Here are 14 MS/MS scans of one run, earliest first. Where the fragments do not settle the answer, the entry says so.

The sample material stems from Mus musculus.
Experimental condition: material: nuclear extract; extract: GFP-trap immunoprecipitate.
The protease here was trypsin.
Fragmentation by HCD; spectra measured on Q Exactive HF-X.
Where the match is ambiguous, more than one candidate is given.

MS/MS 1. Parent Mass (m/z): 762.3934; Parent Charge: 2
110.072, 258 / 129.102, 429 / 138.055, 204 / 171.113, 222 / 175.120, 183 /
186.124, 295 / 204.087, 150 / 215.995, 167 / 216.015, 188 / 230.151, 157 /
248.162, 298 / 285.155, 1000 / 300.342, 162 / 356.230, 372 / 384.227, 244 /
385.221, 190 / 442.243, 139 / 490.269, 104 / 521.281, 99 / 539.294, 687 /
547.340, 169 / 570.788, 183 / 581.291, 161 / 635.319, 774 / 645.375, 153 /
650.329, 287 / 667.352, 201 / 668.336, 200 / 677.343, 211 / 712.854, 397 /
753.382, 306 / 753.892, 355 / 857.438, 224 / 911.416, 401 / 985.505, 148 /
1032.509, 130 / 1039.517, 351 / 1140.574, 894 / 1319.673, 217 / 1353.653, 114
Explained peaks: 248.16 -> y(2) +TK | 385.22 -> y(3) +H | 442.24 -> y(4) +G | 539.29 -> y(5) +P | 667.35 -> y(6) +Q | 911.42 -> y(8) +ED | 1039.52 -> y(9) +K | 1140.57 -> y(10) +T | 570.79 -> y(10)^2+ | 677.34 -> y(12)^2+ +NV | 712.85 -> y(13)^2+ +A | 171.11 -> b(2) +VA | 285.16 -> b(3) +N | 384.23 -> b(4) +V | 857.44 -> b(8) | 985.51 -> b(9) +Q | 129.10 -> y(1)-H2O | 230.15 -> y(2)-H2O | 521.28 -> y(5)-H2O | 650.33 -> y(6)-NH3 | 668.34 -> y(12)-H2O^2+ | 356.23 -> a(4) | 753.38 -> precursor-H2O^2+ | 753.89 -> precursor-NH3^2+ | 110.07 -> imm H
Sequences that fit:
* VANVTKEDQPGHTK | secure, 99%
PTMs: none; Chemical formula: C64H106N20O23; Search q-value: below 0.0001

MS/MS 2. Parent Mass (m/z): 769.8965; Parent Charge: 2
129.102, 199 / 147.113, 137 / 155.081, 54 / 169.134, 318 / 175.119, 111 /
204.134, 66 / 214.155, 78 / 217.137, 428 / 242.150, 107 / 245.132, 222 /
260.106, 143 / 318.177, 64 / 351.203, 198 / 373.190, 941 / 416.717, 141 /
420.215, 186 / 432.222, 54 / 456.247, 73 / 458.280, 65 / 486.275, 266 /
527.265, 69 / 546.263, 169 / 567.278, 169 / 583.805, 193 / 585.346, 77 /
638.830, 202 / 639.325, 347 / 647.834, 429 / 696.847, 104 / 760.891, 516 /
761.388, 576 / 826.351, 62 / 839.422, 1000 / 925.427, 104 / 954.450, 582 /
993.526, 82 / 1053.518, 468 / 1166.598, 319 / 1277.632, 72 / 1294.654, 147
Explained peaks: 147.11 -> y(1) +K | 204.13 -> y(2) +G | 318.18 -> y(4) +GG | 432.22 -> y(6) +GG | 546.26 -> y(8) +GG | 839.42 -> y(10) +HR | 420.22 -> y(10)^2+ | 954.45 -> y(11) +D | 1053.52 -> y(12) +V | 527.27 -> y(12)^2+ | 1166.60 -> y(13) +L | 583.81 -> y(13)^2+ | 1294.65 -> y(14) +Q | 647.83 -> y(14)^2+ | 245.13 -> b(2) +LM | 373.19 -> b(3) +Q | 486.28 -> b(4) +L | 585.35 -> b(5) +V | 993.53 -> b(8) +DHR | 696.85 -> b(15)^2+ | 129.10 -> y(1)-H2O | 1277.63 -> y(14)-NH3 | 638.83 -> y(14)-H2O^2+ | 639.33 -> y(14)-NH3^2+ | 217.14 -> a(2) | 458.28 -> a(4) | 760.89 -> precursor-H2O^2+ | 761.39 -> precursor-NH3^2+ | 214.16 -> int(QL-CO) | 242.15 -> int(QL) | 260.11 -> int(MQ) | 456.25 -> int(QLVD)
Sequences that fit:
* LMQLVDHRGGGGGGGK | secure, 99%
PTMs: none; Chemical formula: C63H107N23O20S; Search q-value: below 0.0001; Protein: RNA helicase (Ddx17, Q3U741)

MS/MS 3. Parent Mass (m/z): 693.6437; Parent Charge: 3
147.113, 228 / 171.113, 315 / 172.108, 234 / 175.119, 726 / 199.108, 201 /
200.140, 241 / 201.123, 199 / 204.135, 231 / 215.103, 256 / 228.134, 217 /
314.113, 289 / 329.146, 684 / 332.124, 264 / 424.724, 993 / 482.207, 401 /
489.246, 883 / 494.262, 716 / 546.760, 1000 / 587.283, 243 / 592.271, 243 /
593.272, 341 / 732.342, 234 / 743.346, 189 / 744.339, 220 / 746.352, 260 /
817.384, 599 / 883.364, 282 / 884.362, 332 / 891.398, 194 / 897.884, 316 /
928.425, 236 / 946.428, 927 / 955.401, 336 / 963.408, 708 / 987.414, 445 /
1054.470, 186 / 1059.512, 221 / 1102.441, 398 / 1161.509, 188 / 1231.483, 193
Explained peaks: 175.12 -> y(1) +R | 593.27 -> y(5) | 424.72 -> y(7)^2+ +VR | 489.25 -> y(8)^2+ +E | 546.76 -> y(9)^2+ +D | 897.88 -> y(15)^2+ | 743.35 -> b(6) | 987.41 -> b(8) +ED | 1102.44 -> b(9) +D | 1231.48 -> b(10) +E | 732.34 -> y(6)-NH3
Sequences that fit:
* QRNTNEEDDEVREAMSR | probable, 90%
PTMs: none; Chemical formula: C79H131N29O35S; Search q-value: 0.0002; Protein: Double-strand break repair protein MRE11 (Mre11, Q61216)
Likely also present: VDNLEADHPSYK/2 at m/z 694.33, with 147.11 -> y(1) | 215.10 -> b(2) | 329.15 -> b(3) | 494.26 -> y(4) | 746.35 -> y(6) | 817.38 -> y(7) | 946.43 -> y(8) | 1059.51 -> y(9)

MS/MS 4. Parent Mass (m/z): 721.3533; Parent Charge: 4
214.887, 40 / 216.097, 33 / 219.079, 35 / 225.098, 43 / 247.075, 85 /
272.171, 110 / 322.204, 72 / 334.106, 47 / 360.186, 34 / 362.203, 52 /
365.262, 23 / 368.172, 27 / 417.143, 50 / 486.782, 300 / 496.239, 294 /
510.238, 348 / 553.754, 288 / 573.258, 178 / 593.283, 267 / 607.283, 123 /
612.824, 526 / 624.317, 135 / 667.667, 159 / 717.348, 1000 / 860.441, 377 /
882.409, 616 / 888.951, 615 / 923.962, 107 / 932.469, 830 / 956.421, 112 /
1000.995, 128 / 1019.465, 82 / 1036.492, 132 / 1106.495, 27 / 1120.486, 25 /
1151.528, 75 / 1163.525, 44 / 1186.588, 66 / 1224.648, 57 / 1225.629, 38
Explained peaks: 272.17 -> y(2) +PR | 322.20 -> y(5)^2+ +SKR | 486.78 -> y(8)^2+ +SLE | 1224.65 -> y(10) +HD | 612.82 -> y(10)^2+ | 860.44 -> y(15)^2+ | 888.95 -> y(16)^2+ +G | 932.47 -> y(17)^2+ +S | 1001.00 -> y(18)^2+ +H | 667.67 -> y(18)^3+ | 607.28 -> b(5) | 368.17 -> b(6)^2+ +Q | 882.41 -> b(7) +F | 1019.47 -> b(8) +H | 510.24 -> b(8)^2+ | 1106.50 -> b(9) +S | 553.75 -> b(9)^2+ | 1163.53 -> b(10) +G | 923.96 -> y(17)-NH3^2+ | 573.26 -> b(10)-H2O^2+ | 225.10 -> int(HS) | 496.24 -> int(PSPVD)
Sequences that fit:
* RTGYEQFHSGPSPVDHDSLESKRPR | probable, 90%
PTMs: none; Chemical formula: C123H188N40O41; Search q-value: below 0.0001; Protein: Nuclear receptor corepressor 1 (Ncor1, Q5RIM6)

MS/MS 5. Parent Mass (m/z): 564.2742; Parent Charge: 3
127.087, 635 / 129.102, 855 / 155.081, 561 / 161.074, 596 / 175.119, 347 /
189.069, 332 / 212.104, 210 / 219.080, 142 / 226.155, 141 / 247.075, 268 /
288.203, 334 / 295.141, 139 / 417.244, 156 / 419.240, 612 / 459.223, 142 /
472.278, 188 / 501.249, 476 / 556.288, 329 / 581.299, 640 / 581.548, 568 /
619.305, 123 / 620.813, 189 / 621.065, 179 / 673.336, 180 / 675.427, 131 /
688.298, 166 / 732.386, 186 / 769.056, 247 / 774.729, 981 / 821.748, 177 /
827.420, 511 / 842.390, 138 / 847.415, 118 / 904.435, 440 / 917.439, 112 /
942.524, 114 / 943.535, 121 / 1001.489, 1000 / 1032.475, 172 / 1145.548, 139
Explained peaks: 175.12 -> y(1) +R | 688.30 -> y(6) | 917.44 -> y(8) +TK | 459.22 -> y(8)^2+ | 1032.48 -> y(9) +D | 1145.55 -> y(10) +I | 673.34 -> y(12)^2+ +TV | 247.08 -> b(2) +MD | 219.08 -> a(2)
Sequences that fit:
* MDVTVIDTKDSSHSR | probable, 90%
PTMs: none; Chemical formula: C68H115N21O27S; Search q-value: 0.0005; Protein: DNA endonuclease RBBP8 (Rbbp8, Q80YR6)

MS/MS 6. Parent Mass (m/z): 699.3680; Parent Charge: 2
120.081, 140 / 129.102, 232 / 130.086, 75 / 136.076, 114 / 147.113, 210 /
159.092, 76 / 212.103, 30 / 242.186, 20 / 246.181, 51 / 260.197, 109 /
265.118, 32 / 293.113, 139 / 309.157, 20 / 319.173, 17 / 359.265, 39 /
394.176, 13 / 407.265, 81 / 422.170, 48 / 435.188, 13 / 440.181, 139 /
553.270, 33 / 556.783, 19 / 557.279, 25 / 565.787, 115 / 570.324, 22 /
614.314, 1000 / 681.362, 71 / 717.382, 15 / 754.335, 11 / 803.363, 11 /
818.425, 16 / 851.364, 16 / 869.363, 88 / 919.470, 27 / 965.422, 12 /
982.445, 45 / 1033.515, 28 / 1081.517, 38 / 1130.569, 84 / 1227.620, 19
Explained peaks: 147.11 -> y(1) +K | 246.18 -> y(2) +V | 359.27 -> y(3) +L | 717.38 -> y(6) +DQD | 818.43 -> y(7) +T | 919.47 -> y(8) +T | 1033.52 -> y(9) +N | 1130.57 -> y(10) +P | 565.79 -> y(10)^2+ | 1227.62 -> y(11) +P | 614.31 -> y(11)^2+ | 681.36 -> b(7) | 129.10 -> y(1)-H2O | 130.09 -> y(1)-NH3 | 556.78 -> y(10)-H2O^2+ | 557.28 -> y(10)-NH3^2+ | 212.10 -> int(PN) | 309.16 -> int(PPN)
Sequences that fit:
* GLPPNTTDQDLVK | secure, 99%
PTMs: none; Chemical formula: C60H100N16O22; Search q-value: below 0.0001; Protein: RNA-binding motif, single-stranded-interacting protein 1 (Rbms1, Q91W59)

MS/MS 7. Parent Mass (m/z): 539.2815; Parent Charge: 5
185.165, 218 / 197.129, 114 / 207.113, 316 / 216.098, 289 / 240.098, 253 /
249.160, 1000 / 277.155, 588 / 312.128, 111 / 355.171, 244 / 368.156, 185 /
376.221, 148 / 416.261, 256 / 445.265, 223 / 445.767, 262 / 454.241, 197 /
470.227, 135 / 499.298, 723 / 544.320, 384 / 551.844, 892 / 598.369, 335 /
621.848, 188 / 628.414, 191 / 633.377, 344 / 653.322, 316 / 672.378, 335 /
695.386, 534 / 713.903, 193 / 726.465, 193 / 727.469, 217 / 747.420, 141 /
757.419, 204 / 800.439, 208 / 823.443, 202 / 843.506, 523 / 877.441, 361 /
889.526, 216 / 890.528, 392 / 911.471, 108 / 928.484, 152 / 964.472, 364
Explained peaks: 416.26 -> y(3) +QLR | 544.32 -> y(4) +Q | 672.38 -> y(5) +Q | 800.44 -> y(6) +Q | 928.48 -> y(7) +Q | 312.13 -> b(3) +SSH | 653.32 -> b(6) +IEV | 470.23 -> b(9)^2+ +SQA | 911.47 -> y(7)-NH3
Sequences that fit:
* SSHIEVSQASQLLQQQQQQQQLR | probable, 90%
PTMs: none; Chemical formula: C111H186N38O40; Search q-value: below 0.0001; Protein: Nuclear receptor corepressor 1 (Ncor1, Q5RIM6)

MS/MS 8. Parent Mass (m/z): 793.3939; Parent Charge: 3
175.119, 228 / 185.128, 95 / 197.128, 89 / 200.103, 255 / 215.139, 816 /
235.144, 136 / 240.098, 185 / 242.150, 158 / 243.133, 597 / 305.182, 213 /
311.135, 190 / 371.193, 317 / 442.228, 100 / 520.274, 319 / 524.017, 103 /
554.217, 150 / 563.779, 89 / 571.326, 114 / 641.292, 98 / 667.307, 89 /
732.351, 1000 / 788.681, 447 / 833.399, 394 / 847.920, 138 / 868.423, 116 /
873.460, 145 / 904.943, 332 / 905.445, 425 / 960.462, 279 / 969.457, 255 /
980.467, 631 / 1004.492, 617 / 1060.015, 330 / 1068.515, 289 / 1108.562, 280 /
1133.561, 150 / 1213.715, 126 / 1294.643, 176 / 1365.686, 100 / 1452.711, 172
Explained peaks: 305.18 -> y(3) +TGK | 520.27 -> y(5) +SQ | 732.35 -> y(7) +PD | 833.40 -> y(8) +T | 980.47 -> y(9) +F | 1108.56 -> y(10) +K | 1294.64 -> y(11) +W | 1365.69 -> y(12) +A | 1452.71 -> y(13) +S | 847.92 -> y(15)^2+ +EL | 904.94 -> y(16)^2+ +N | 1004.49 -> y(18)^2+ +AQ | 1068.52 -> y(19)^2+ +Q | 243.13 -> b(2) +LE | 371.19 -> b(3) +Q | 442.23 -> b(4) +A | 960.46 -> y(17)-NH3^2+ | 1060.02 -> y(19)-NH3^2+ | 667.31 -> b(6)-NH3 | 215.14 -> a(2) | 200.10 -> int(QA) | 905.45 -> y(16)^2+ isotope
Sequences that fit:
* LEQAQNELSAWKFTPDSQTGK | secure, 99%
PTMs: none; Chemical formula: C104H160N28O36; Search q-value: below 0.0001; Protein: Pre-mRNA-splicing regulator WTAP (Wtap, Q9ER69)

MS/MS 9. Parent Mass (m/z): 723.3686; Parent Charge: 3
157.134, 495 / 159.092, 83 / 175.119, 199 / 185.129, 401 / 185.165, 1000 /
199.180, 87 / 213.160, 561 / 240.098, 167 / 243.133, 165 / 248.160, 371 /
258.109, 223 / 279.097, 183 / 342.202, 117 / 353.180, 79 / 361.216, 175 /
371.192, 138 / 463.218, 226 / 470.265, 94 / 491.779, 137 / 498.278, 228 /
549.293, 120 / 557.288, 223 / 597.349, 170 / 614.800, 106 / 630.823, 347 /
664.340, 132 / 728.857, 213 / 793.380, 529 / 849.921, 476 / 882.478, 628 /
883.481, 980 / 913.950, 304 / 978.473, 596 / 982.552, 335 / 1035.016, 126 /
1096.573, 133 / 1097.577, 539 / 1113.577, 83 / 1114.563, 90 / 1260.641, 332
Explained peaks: 248.16 -> y(2) +TK | 1113.58 -> y(10) | 557.29 -> y(10)^2+ | 614.80 -> y(11)^2+ +D | 664.34 -> y(12)^2+ +V | 728.86 -> y(13)^2+ +E | 793.38 -> y(14)^2+ +E | 849.92 -> y(15)^2+ +I | 913.95 -> y(16)^2+ +Q | 978.47 -> y(17)^2+ +E | 1035.02 -> y(18)^2+ +L | 213.16 -> b(2) +VL | 342.20 -> b(3) +E | 470.27 -> b(4) +Q | 185.17 -> a(2) | 240.10 -> int(EQ-H2O) | 243.13 -> int(LE) | 258.11 -> int(EQ) | 353.18 -> int(LEQ-H2O) | 371.19 -> int(LEQ)
Sequences that fit:
* VLEQIEEVDGRVYCSSITK | secure, 99%
PTMs: none; Chemical formula: C93H154N24O33S; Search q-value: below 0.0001; Protein: DNA (cytosine-5)-methyltransferase 1 (Dnmt1, P13864)
Likely also present: ALYDVGDIVHSVR/2 at m/z 722.38, with 175.12 -> y(1) | 185.13 -> b(2) | 361.22 -> y(3) | 463.22 -> b(4) | 498.28 -> y(4) | 597.35 -> y(5) | 882.48 -> y(8) | 1096.57 -> y(10)

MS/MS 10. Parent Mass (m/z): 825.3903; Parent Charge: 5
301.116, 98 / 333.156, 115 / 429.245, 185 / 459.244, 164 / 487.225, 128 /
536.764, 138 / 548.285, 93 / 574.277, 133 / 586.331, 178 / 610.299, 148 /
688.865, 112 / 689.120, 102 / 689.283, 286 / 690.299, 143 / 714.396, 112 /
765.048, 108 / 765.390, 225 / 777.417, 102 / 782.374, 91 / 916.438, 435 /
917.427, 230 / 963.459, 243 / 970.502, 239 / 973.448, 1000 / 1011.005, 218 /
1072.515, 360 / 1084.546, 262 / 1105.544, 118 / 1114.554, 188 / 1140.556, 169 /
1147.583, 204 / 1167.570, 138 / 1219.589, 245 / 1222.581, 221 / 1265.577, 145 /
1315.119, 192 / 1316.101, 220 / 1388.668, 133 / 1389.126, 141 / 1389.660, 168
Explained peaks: 459.24 -> y(3) +HFR | 574.28 -> y(4) +D | 916.44 -> y(7) +NID | 973.45 -> y(8) +G | 487.23 -> y(8)^2+ | 1072.52 -> y(9) +V | 536.76 -> y(9)^2+ | 1219.59 -> y(10) +F | 610.30 -> y(10)^2+ | 333.16 -> b(3) +FQG | 689.28 -> b(12)-H2O^2+
Sequences that fit:
* FQGEYGSDPEERPPNLKRPEDYEAVFVGNIDDHFR | uncertain, 60%

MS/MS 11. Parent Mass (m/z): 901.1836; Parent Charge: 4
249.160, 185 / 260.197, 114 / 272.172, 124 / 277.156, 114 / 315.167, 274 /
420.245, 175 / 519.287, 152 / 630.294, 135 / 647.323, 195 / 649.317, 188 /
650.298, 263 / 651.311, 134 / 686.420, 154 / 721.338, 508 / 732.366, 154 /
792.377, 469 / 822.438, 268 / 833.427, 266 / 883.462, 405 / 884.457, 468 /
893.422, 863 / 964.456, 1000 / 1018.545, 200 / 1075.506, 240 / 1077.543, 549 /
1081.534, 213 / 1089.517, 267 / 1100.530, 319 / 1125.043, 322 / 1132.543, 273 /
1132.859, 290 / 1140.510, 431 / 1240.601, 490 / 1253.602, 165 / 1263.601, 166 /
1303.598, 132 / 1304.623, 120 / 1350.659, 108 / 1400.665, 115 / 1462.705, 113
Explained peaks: 420.25 -> y(4) | 650.30 -> y(6) +DD | 721.34 -> y(7) +A | 792.38 -> y(8) +A | 893.42 -> y(9) +T | 964.46 -> y(10) +A | 1077.54 -> y(11) +L | 1240.60 -> y(12) +Y | 315.17 -> b(3) +TNV | 647.32 -> b(6) +ANF | 630.29 -> b(6)-NH3 | 1462.71 -> b(15)-H2O | 249.16 -> int(YL-CO) | 277.16 -> int(YL)
Sequences that fit:
* TNVANFPGHSGPITSIAFSENGYYLATAADDSSVK | probable, 90%
PTMs: none; Chemical formula: C159H237N41O55; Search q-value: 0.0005; Protein: Pre-mRNA-processing factor 19 (Prpf19, Q99KP6)

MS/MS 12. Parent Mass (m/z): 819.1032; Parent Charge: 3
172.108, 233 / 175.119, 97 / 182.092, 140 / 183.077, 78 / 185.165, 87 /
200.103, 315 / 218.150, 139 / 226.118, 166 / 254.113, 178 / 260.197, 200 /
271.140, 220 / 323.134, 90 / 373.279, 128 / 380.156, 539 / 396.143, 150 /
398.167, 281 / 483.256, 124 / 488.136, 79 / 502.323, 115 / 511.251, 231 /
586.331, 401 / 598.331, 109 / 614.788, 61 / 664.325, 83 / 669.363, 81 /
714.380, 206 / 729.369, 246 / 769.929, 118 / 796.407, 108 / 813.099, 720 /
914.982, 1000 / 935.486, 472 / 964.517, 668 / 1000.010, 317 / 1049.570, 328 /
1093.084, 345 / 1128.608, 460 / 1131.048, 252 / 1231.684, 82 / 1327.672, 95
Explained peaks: 260.20 -> y(2) +IK | 373.28 -> y(3) +L | 502.32 -> y(4) +E | 914.98 -> y(17)^2+ | 964.52 -> y(18)^2+ +V | 1049.57 -> y(20)^2+ +GL | 1093.08 -> y(21)^2+ +S | 1128.61 -> y(22)^2+ +A | 200.10 -> b(2) +QA | 271.14 -> b(3) +A | 182.09 -> b(2)-H2O | 183.08 -> b(2)-NH3 | 254.11 -> b(3)-NH3 | 398.17 -> b(5)-NH3 | 511.25 -> b(6)-NH3 | 172.11 -> a(2) | 813.10 -> precursor-H2O^3+
Sequences that fit:
* QAASGLVGQENAREACGVIVELIK | probable, 90%
PTMs: none; Chemical formula: C104H179N31O35S; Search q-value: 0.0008; Protein: RuvB-like 1 (Ruvbl1, P60122)

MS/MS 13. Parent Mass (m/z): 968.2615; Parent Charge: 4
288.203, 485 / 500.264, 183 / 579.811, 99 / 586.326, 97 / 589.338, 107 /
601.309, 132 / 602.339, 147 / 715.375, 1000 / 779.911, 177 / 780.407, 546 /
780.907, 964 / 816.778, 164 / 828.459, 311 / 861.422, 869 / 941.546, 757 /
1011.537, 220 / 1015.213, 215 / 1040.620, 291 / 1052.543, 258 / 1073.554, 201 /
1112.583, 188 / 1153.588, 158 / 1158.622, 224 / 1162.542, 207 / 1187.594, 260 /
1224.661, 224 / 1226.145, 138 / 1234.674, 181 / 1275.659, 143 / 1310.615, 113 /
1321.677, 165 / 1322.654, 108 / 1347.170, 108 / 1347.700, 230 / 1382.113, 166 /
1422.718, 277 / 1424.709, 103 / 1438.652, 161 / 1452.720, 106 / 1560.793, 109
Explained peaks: 288.20 -> y(2) +LR | 715.38 -> y(6) | 828.46 -> y(7) +I | 941.55 -> y(8) +L | 1040.62 -> y(9) +V | 589.34 -> y(10)^2+ +H | 1234.67 -> y(11) +G | 1224.66 -> y(23)^2+ | 816.78 -> y(23)^3+ | 1011.54 -> b(9) | 1158.62 -> b(10) +F | 579.81 -> b(10)^2+ | 1321.68 -> b(11) +Y | 1422.72 -> b(12) +T | 1347.17 -> b(25)^2+ | 1052.54 -> b(29)^3+ | 1347.70 -> y(12)-H2O
Sequences that fit:
* MPSRFPPVVFYTPKELGGLGMLSMGHVLIPQSDLR | probable, 90%
PTMs: none; Chemical formula: C177H281N45O46S3; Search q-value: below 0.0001; Protein: Pre-mRNA-processing-splicing factor 8 (Prpf8, Q99PV0)

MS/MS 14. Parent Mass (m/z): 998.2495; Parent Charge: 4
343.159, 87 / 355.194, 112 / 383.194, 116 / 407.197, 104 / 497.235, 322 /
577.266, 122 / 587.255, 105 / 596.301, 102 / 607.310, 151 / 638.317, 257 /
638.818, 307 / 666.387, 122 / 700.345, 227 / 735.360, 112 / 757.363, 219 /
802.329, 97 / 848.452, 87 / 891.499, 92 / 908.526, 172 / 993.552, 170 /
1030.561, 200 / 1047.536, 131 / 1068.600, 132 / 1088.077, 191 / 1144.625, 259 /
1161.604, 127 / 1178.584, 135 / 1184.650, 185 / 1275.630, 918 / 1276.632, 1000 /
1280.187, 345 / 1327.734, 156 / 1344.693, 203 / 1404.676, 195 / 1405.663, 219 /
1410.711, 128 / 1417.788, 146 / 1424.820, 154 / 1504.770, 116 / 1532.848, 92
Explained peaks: 1030.56 -> y(9) | 1184.65 -> y(11) +GP | 1532.85 -> y(14) +GYK | 1088.08 -> y(20)^2+ | 1144.63 -> y(21)^2+ +L | 1280.19 -> y(24)^2+ +GDV | 1344.69 -> y(25)^2+ +E | 587.26 -> b(5) | 700.35 -> b(6) +L | 757.36 -> b(7) +G | 802.33 -> b(15)^2+ | 343.16 -> b(3)-H2O | 577.27 -> b(11)-H2O^2+
Sequences that fit:
* M(+15.99)RGPELGPETSMEGDVLDTLEALGYKGPLLEEQALSK | probable, 90%
PTMs: oxidation on M1; Chemical formula: C172H281N43O61S2; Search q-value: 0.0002; Protein: Protein FAM98B (Fam98b, Q80VD1)